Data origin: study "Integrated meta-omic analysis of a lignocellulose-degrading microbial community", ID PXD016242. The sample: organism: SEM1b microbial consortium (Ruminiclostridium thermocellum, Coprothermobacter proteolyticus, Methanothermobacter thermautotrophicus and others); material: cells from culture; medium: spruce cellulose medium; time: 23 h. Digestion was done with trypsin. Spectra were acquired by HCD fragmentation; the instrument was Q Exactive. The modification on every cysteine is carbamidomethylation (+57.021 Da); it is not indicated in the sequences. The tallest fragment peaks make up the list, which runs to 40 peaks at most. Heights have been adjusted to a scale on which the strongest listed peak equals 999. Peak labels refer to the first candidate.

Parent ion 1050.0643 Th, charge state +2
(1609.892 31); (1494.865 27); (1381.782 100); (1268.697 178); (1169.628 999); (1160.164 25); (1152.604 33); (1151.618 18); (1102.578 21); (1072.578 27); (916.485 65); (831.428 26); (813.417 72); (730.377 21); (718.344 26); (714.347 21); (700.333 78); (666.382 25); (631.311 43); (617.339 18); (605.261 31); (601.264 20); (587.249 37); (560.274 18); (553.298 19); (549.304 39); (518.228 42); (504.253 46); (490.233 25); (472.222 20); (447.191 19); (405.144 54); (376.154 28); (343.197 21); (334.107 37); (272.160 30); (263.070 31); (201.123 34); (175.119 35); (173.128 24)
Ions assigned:
175.119: y1 +R
504.253: y5
617.339: y6 +I
916.485: y9 +GEI
1072.578: y11 +GV
1169.628: y12 +P
1268.697: y13 +V
1381.782: y14 +L
1494.865: y15 +L
1609.892: y16 +D
201.123: b2 +TV
272.160: b3 +A
343.197: b4 +A
490.233: b5 +M[Oxidation]
605.261: b6 +D
718.344: b7 +L
831.428: b8 +L
1151.618: y12-H2O
1152.604: y12-NH3
472.222: b5-H2O
587.249: b6-H2O
700.333: b7-H2O
813.417: b8-H2O
173.128: a2
263.070: internal M[Oxidation]D
334.107: internal AM[Oxidation]D
376.154: internal M[Oxidation]DL
405.144: internal AAM[Oxidation]D
447.191: internal AM[Oxidation]DL
553.298: internal PGVGEI
Possible peptides:
1) TVAAM[Oxidation]DLLVPGVGEIIGGSQR [0.99]
PTMs: oxidation on M5 | Chemical formula: C90H155N25O30S | Calculated monoisotopic mass: 2098.1092 Da | Mass error: +2.3 ppm | Order taken from the database: T1-V2, G11-V12, G13-I15, G17-Q20